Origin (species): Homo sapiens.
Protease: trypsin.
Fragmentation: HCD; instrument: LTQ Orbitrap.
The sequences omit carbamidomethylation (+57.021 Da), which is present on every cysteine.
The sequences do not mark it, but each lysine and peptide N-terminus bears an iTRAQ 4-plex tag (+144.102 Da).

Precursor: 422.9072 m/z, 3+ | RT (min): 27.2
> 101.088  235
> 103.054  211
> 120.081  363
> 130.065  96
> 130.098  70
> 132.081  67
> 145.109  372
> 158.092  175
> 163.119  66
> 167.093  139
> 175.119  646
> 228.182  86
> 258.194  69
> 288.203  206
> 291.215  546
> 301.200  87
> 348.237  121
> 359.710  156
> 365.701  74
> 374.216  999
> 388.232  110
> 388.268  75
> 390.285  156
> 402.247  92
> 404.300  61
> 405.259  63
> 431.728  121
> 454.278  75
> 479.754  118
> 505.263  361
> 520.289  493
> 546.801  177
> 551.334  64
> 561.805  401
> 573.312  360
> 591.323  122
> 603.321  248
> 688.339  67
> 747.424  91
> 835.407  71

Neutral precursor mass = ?
1265.700 Da = 3 × (m/z − 1.00728).

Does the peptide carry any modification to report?
The answer is no.

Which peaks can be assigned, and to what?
[(175.12, "y1+ +R"), (747.42, "y5+"), (374.22, "y5++"), (431.73, "y6++ +D"), (505.26, "y7++ +F"), (258.19, "b1+ +L"), (405.26, "b2+ +F"), (520.29, "b3+ +D"), (591.32, "b4+ +A"), (546.80, "b7++ +NKD"), (158.09, "y1-NH3+"), (365.70, "y5-NH3++"), (573.31, "b4-H2O+"), (688.34, "b5-NH3+"), (388.23, "KD internal"), (120.08, "imm F"), (145.11, "cleaved tag")]

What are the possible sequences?
LFDANKDR (prob. 99%)

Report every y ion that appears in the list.
y1, y5, y6 and y7.